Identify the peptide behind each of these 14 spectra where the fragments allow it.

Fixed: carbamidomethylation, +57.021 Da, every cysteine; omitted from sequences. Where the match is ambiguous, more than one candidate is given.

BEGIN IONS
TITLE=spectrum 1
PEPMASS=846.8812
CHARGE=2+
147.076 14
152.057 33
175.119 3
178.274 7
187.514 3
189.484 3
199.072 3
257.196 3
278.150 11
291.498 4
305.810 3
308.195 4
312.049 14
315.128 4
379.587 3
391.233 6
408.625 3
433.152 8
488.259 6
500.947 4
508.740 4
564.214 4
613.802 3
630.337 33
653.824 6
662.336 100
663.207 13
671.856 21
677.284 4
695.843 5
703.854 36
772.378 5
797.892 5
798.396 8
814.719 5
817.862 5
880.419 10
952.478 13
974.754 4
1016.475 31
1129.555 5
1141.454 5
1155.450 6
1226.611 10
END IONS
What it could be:
- TST[Phospho]PPLPM[Oxidation]HFNAQR - very likely, 90%
- T[Phospho]STPPLPM[Oxidation]HFNAQR - long shot, 5%
The site of the modification is ambiguous.
Modifications: phosphorylation on T3 and oxidation on M8
Ions assigned for the leading candidate:
175.119	y1
308.195	int PPL
488.259	y4
508.740	y8^2
564.214	b5
613.802	y10^2
630.337	y11-64^2
653.824	y11-17^2
662.336	y11^2
677.284	b6
703.854	y12-98^2
772.378	y6
797.892	prec-98^2
798.396	prec-98^2 M+1
952.478	y8-64
1016.475	y8
1129.555	y9
1226.611	y10

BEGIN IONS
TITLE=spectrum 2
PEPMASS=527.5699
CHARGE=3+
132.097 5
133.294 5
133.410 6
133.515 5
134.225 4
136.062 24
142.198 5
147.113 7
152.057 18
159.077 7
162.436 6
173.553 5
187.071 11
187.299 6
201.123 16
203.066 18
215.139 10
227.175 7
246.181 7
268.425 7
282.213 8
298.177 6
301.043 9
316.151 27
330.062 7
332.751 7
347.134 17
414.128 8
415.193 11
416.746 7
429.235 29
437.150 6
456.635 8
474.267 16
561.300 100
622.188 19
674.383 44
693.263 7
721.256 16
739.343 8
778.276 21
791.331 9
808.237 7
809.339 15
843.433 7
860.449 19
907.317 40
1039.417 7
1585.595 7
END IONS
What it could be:
- S[Phospho]TTHDVGEISNNVK - toss-up, 55%
- STT[Phospho]HDVGEISNNVK - long shot, 20%
- ST[Phospho]THDVGEISNNVK - long shot, 20%
The site of the modification is ambiguous.
Ions assigned for the leading candidate:
147.113	y1
159.077	int GE-28
187.071	int GE
201.123	int IS
246.181	y2
415.193	int SNNV
474.267	y4
561.300	y5
622.188	b5
674.383	y6
693.263	a6
721.256	b6
778.276	b7
809.339	b8-98
860.449	y8
907.317	b8

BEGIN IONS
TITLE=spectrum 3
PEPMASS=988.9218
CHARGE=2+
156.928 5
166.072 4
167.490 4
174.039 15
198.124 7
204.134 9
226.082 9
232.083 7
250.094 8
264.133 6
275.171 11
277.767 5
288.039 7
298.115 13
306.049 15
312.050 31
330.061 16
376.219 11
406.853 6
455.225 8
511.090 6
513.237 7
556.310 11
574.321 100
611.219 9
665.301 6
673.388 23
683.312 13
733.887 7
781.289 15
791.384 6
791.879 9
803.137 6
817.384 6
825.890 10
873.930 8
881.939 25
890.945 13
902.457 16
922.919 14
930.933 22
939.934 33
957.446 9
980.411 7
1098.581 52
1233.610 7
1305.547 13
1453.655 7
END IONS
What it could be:
- NNS[Phospho]KSST[Phospho]PVNDVPTTAGK - likely, 65%
- NNS[Phospho]KSS[Phospho]TPVNDVPTTAGK - long shot, 30%
The site of the modification is ambiguous.
Ions assigned for the leading candidate:
204.134	y2
275.171	y3
298.115	b3-98
376.219	y4
513.237	b5-98
556.310	y6-18
574.321	y6
611.219	b5
673.388	y7
781.289	b7-98
791.384	y15^2
791.879	y15^2 M+1
825.890	y16-98^2
902.457	y9
939.934	prec-98^2
980.411	prec-17^2
1098.581	y11
1305.547	b12-98
1453.655	y14

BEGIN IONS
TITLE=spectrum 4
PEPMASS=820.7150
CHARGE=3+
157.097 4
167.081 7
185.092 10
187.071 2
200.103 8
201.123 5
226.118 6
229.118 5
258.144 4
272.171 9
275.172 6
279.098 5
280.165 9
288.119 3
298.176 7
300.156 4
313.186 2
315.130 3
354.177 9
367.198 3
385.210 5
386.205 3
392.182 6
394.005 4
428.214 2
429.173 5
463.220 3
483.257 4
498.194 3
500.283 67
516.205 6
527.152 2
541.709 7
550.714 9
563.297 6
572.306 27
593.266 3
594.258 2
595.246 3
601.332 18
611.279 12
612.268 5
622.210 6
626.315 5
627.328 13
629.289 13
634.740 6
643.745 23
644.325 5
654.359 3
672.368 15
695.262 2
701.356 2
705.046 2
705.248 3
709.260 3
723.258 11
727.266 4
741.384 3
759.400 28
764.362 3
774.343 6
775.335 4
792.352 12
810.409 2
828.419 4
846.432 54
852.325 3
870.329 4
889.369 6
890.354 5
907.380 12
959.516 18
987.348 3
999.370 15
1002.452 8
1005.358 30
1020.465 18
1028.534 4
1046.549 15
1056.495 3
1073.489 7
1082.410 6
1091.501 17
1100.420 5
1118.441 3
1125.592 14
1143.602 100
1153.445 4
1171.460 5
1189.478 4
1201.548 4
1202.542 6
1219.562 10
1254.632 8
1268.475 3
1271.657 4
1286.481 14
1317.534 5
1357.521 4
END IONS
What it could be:
- SGS[Phospho]TNSLYDLAQPSLSSATPQQK - long shot, 35%
- S[Phospho]GSTNSLYDLAQPSLSSATPQQK - long shot, 35%
- SGST[Phospho]NSLYDLAQPSLSSATPQQK - long shot, 20%
- SGSTNS[Phospho]LYDLAQPSLSSATPQQK - long shot, 10%
The site of the modification is ambiguous.
Ions assigned for the leading candidate:
157.097	int PS-28
167.081	int PS-18
185.092	int PS
200.103	int AQ
201.123	int SL
226.118	int QP
229.118	int DL
258.144	y2-17
275.172	y2
279.098	int YD
280.165	int PSL-18
298.176	int PSL
300.156	int DLA
313.186	int LAQ
315.130	b4-98
354.177	int PQQ
385.210	int PSLS
386.205	y3-17
392.182	int LYD
428.214	int DLAQ
429.173	b5-98
463.220	int YDLA
483.257	y4-17
500.283	y4
516.205	b6-98
527.152	b5
563.297	y11-18^2
572.306	y11^2
601.332	y5
627.328	y12-18^2
629.289	b7-98
654.359	y6-18
672.368	y6
709.260	b7-18
727.266	b7
741.384	y7-18
759.400	y7
792.352	b8-98
828.419	y8-18
846.432	y8
907.380	b9-98
959.516	y9
987.348	b9-18
1005.358	b9
1020.465	b10-98
1028.534	y10-18
1046.549	y10
1091.501	b11-98
1100.420	b10-18
1118.441	b10
1125.592	y11-18
1143.602	y11
1171.460	b11-18
1189.478	b11
1219.562	b12-98
1254.632	y12-17
1271.657	y12
1317.534	b12

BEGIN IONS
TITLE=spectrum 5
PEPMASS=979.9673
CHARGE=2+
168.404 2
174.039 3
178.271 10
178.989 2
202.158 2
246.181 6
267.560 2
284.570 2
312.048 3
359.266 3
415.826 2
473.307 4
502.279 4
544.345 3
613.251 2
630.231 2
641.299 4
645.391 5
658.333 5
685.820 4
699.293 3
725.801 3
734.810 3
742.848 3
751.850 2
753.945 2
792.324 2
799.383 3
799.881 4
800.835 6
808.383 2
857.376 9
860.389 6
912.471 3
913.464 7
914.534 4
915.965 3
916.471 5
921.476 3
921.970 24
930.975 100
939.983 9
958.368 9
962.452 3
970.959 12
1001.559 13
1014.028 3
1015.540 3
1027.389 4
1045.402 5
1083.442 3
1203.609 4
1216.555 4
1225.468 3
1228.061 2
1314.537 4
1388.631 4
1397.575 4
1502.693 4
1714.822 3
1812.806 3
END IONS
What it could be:
- MTLRSS[Phospho]SDSPTATANLVK - likely, 65%
- MTLRS[Phospho]SSDSPTATANLVK - long shot, 30%
The site of the modification is ambiguous.
Ions assigned for the leading candidate:
246.181	y2
359.266	y3
473.307	y4
502.279	b4
544.345	y5
613.251	b11-18^2
645.391	y6
658.333	b6-98
685.820	y13^2
699.293	b13-18^2
734.810	b14-18^2
751.850	b15-98^2
792.324	b15-17^2
800.835	b15^2
808.383	b16-98^2
857.376	b16^2
860.389	b8-98
914.534	y9
930.975	prec-98^2
958.368	b8
970.959	prec-18^2
1001.559	y10
1027.389	b9-18
1045.402	b9
1203.609	y12
1216.555	b12-98
1314.537	b12
1388.631	b14-98
1397.575	b13-18
1502.693	b15-98
1714.822	b17-98
1812.806	b17

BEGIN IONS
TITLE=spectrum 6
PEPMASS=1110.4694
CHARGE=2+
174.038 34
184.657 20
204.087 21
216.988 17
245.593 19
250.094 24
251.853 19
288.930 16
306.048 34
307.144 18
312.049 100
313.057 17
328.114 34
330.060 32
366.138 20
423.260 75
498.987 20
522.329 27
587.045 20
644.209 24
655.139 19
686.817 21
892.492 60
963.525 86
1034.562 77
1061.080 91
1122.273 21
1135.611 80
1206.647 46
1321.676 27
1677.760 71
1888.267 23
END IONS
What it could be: unassigned

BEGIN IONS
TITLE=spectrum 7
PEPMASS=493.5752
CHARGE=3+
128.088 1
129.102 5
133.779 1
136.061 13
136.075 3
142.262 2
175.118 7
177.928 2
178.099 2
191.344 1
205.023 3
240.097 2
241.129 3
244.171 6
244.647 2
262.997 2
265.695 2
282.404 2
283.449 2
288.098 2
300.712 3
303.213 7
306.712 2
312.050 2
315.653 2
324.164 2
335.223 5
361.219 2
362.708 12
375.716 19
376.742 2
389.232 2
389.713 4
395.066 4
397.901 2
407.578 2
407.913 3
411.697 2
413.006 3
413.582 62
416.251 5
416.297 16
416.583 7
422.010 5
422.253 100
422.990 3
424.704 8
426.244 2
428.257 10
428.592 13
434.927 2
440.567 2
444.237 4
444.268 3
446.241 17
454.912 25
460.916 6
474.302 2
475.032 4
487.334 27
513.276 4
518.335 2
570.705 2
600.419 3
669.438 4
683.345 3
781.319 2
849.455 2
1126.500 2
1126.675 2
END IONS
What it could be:
- TRVSS[Phospho]TS[Phospho]LALKR - toss-up, 50%
- TRVS[Phospho]STS[Phospho]LALKR - long shot, 30%
- TRVSST[Phospho]S[Phospho]LALKR - long shot, 10%
The site of the modification is ambiguous.
Ions assigned for the leading candidate:
175.118	y1
241.129	b2-17
244.171	y4^2
300.712	y5^2
303.213	y2
335.223	y6-98^2
416.297	y3
426.244	b4-18
460.916	prec-98^3
487.334	y4
513.276	b5-98
600.419	y5
669.438	y6-98
781.319	b7-98

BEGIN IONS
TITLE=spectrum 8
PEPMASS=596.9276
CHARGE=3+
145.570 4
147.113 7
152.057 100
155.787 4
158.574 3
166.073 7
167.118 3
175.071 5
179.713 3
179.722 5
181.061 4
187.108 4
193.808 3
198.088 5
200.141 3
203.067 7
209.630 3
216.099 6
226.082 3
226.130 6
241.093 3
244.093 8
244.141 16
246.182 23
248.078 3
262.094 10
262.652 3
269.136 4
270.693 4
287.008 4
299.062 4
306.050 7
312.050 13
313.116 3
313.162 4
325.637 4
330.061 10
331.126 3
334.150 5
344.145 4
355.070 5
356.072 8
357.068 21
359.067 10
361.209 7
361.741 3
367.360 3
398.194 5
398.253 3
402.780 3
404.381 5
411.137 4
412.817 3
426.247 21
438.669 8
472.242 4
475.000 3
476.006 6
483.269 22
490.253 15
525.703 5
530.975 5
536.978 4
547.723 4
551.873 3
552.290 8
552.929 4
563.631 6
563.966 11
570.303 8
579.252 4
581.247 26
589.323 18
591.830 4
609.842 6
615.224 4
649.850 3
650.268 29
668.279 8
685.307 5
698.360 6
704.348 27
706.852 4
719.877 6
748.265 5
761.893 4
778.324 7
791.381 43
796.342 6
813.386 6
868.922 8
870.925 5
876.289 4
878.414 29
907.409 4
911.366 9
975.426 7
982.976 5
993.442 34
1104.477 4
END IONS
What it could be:
- RSS[Phospho]IGSQDSSDVEDVK - toss-up, 60%
- RS[Phospho]SIGSQDSSDVEDVK - long shot, 35%
The site of the modification is ambiguous.
Ions assigned for the leading candidate:
147.113	y1
175.071	int SS
198.088	int SQ-18
203.067	int DS
216.099	int SQ
226.130	b2-18
244.093	int QD
244.141	b2
246.182	y2
313.116	int SQD-18
313.162	b3-98
325.637	b6-18^2
331.126	int SQD
344.145	int DVE
361.209	y3
411.137	b3
426.247	b4-98
472.242	y4-18
483.269	b5-98
490.253	y4
570.303	b6-98
581.247	b5
589.323	y5
650.268	b12^2
668.279	b6
698.360	b7-98
704.348	y6
778.324	b7-18
791.381	y7
796.342	b7
813.386	b8-98
878.414	y8
911.366	b8
975.426	y9-18
993.442	y9
1104.477	y10-17

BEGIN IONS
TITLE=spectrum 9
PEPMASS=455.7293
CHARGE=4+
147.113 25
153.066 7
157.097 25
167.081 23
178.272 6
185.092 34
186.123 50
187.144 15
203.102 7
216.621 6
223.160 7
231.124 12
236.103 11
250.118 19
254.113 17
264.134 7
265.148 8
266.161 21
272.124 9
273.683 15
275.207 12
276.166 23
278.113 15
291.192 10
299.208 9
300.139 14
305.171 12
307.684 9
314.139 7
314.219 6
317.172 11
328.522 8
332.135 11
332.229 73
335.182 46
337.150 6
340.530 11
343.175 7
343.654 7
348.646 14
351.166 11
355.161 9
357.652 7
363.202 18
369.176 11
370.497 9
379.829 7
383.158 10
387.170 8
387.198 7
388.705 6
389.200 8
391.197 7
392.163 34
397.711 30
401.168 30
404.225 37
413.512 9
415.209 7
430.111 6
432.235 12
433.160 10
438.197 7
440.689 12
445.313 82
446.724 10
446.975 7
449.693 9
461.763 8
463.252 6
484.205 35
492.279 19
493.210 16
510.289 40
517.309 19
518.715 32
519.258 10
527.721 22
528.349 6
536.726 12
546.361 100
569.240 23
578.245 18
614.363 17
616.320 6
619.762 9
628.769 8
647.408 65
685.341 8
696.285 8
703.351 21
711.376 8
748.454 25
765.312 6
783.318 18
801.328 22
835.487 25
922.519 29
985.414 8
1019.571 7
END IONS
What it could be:
- KHS[Phospho]PPSSPSSTTTLGKK - near certain, 99%
Modifications: phosphorylation on S3
Ions assigned:
147.113	y1
157.097	int PS-28
167.081	int PS-18
185.092	int PS
186.123	int GK
203.102	int TT
216.621	b4-98^2
223.160	y4^2
254.113	int PSS-18
265.148	b5-98^2
266.161	b2
272.124	int PSS
273.683	y5^2
275.207	y2
299.208	int LGK
314.139	b5^2
314.219	y3-18
332.229	y3
335.182	b3-98
340.530	y10^3
348.646	b6-18^2
357.652	b6^2
369.176	int PPSS
392.163	b7-18^2
401.168	b7^2
432.235	b4-98
433.160	b3
440.689	b8-18^2
445.313	y4
449.693	b8^2
461.763	y9^2
463.252	y14^3
484.205	b9-18^2
493.210	b9^2
510.289	y10^2
527.721	b10-18^2
528.349	y5-18
536.726	b10^2
546.361	y5
578.245	b11-18^2
616.320	b6-98
628.769	b12-18^2
647.408	y6
696.285	b6-18
703.351	b7-98
748.454	y7
783.318	b7-18
801.328	b7
835.487	y8
922.519	y9
985.414	b9
1019.571	y10

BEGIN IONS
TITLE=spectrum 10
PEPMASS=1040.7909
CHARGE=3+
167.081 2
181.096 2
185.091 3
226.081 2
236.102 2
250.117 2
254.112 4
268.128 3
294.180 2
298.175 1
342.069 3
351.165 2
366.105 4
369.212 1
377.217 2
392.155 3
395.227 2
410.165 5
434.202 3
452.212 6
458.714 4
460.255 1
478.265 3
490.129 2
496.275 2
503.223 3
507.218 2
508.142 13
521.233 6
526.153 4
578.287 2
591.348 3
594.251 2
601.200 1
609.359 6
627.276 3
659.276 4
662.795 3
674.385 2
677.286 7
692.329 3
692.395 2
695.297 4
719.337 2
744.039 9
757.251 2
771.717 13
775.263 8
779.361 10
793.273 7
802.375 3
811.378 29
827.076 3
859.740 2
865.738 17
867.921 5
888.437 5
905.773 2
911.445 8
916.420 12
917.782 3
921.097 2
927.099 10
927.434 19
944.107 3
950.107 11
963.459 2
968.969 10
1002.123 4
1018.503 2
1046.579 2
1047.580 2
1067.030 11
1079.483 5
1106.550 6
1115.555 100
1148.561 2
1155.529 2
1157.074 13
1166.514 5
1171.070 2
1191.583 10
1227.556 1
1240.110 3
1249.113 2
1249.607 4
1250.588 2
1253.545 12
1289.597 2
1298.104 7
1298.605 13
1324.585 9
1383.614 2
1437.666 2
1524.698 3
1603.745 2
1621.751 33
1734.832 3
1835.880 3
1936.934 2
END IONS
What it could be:
- SSS[Phospho]PSPST[Phospho]PPVTTLPSLASSYHSNTQSSR - toss-up, 50%
- SS[Phospho]SPSPST[Phospho]PPVTTLPSLASSYHSNTQSSR - long shot, 20%
- S[Phospho]SSPSPST[Phospho]PPVTTLPSLASSYHSNTQSSR - long shot, 15%
- SSS[Phospho]PSPS[Phospho]TPPVTTLPSLASSYHSNTQSSR - long shot, 5%
The site of the modification is ambiguous.
Ions assigned for the leading candidate:
167.081	int PS-18
185.091	int PS
294.180	int PPV
298.175	int PVT
342.069	b3
366.105	int PST[Phospho]
369.212	int PSLA
395.227	int PPVT
458.714	y8^2
496.275	int PPVTT
508.142	b5-18
526.153	b5
578.287	y5
609.359	int PPVTTL
627.276	y11^2
659.276	int PST[Phospho]PPV
662.795	y12^2
692.329	y6
719.337	y13^2
779.361	y7
793.273	b8-98
802.375	y15-18^2
811.378	y15^2
867.921	y16^2
916.420	y8
927.099	y26^3
927.434	y26^3 M+1
968.969	y18^2
1018.503	y19^2
1067.030	y20^2
1079.483	y9
1106.550	y21-18^2
1115.555	y21^2
1157.074	y22-98^2
1166.514	y10
1249.113	y24-98^2
1249.607	y24-98^2 M+1
1253.545	y11
1289.597	y24-17^2
1298.104	y24^2
1298.605	y24^2 M+1
1324.585	y12
1437.666	y13
1524.698	y14
1603.745	y15-18
1621.751	y15
1734.832	y16
1835.880	y17
1936.934	y18

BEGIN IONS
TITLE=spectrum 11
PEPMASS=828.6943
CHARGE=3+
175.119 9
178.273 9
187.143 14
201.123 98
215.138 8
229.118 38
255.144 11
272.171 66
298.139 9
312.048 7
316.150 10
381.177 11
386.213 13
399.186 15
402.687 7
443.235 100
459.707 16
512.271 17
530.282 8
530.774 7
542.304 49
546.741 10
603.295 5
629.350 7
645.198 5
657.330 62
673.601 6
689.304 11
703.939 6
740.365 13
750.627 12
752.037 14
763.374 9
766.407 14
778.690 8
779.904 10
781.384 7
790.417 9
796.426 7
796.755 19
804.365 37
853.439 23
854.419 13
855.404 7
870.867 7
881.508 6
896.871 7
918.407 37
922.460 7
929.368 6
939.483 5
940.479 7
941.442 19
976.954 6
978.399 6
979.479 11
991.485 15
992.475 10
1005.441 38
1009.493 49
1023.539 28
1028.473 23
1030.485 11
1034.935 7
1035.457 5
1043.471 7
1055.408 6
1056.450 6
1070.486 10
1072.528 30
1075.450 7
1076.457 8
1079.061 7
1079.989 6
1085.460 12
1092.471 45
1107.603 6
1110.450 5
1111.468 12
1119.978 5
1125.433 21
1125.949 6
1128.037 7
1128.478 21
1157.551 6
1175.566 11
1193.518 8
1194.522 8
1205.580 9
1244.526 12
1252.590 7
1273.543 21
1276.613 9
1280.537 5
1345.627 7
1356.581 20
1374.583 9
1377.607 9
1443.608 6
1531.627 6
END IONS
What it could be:
- DLSTLVHSSS[Phospho]PSTSSNM[Oxidation]DVGNPR - very likely, 90%
- DLSTLVHSS[Phospho]SPSTSSNM[Oxidation]DVGNPR - long shot, 5%
The site of the modification is ambiguous.
Modifications: phosphorylation on S10 and oxidation on M17
Ions assigned for the leading candidate:
175.119	y1
187.143	int TL-28
201.123	a2
215.138	int TL
229.118	b2
255.144	y2-17
272.171	y2
298.139	b3-18
316.150	b3
386.213	y3
399.186	b4-18
402.687	y7^2
443.235	y4
459.707	y8^2
512.271	b5-18
530.282	b5
542.304	y5
546.741	y10^2
629.350	b6
657.330	y6
689.304	y13^2
740.365	y7-64
766.407	b7
804.365	y7
853.439	b8
854.419	y8-64
918.407	y8
922.460	b9-18
940.479	b9
941.442	y9-64
1005.441	y9
1009.493	b10-98
1028.473	y10-64
1075.450	y10-17
1076.457	y20-17^2
1092.471	y10
1119.978	y21-17^2
1128.478	y21^2
1193.518	y11
1194.522	y11 M+1
1273.543	b12-18
1374.583	b13-18
1377.607	y13

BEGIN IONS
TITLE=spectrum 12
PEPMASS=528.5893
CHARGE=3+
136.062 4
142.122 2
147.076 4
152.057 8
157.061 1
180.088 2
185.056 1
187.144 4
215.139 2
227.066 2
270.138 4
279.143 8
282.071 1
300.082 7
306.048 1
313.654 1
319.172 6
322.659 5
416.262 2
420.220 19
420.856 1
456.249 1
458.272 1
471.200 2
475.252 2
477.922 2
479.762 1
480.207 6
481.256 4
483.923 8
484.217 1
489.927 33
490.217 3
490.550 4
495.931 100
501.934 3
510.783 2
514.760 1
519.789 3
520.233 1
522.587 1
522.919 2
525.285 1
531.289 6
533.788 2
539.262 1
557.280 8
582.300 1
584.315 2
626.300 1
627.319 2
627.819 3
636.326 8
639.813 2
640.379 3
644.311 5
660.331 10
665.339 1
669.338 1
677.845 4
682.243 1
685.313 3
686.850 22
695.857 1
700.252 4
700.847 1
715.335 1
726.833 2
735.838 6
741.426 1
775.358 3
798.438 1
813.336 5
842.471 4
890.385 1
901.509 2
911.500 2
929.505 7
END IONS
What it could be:
- ITSRLS[Phospho]TTSHTSGR - likely, 80%
- ITSRLST[Phospho]TSHTSGR - long shot, 10%
The site of the modification is ambiguous.
Ions assigned for the leading candidate:
187.144	a2
215.139	b2
270.138	y5-18^2
279.143	y5^2
313.654	y6-18^2
319.172	y3
322.659	y6^2
420.220	y4
458.272	b4
495.931	prec-98^3
514.760	y10-98^2
522.587	prec-18^3
522.919	prec-17^3
533.788	b10-98^2
557.280	y5
584.315	b11-98^2
626.300	y6-18
636.326	y12-98^2
640.379	b6-98
644.311	y6
685.313	y12^2
686.850	y13-98^2
726.833	y13-18^2
735.838	y13^2
741.426	b7-98
842.471	b8-98
929.505	b9-98

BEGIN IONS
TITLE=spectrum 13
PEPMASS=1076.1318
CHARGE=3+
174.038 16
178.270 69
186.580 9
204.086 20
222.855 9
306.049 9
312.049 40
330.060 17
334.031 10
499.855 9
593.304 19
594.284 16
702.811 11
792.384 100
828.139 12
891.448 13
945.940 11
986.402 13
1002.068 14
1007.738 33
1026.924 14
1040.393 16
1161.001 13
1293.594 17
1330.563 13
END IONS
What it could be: none found

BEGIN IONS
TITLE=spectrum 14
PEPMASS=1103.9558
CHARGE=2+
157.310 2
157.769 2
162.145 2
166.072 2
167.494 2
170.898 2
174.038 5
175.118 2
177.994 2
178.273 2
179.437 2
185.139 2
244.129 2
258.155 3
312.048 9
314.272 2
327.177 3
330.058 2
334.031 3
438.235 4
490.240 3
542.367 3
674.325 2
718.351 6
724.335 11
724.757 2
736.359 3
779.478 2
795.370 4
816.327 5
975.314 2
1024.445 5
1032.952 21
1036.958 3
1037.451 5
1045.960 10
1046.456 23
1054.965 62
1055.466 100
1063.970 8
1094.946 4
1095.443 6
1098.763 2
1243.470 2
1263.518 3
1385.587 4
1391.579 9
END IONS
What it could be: no confident match

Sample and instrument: The study covers Saccharomyces cerevisiae and Homo sapiens. Which instrument? Orbitrap Fusion Lumos.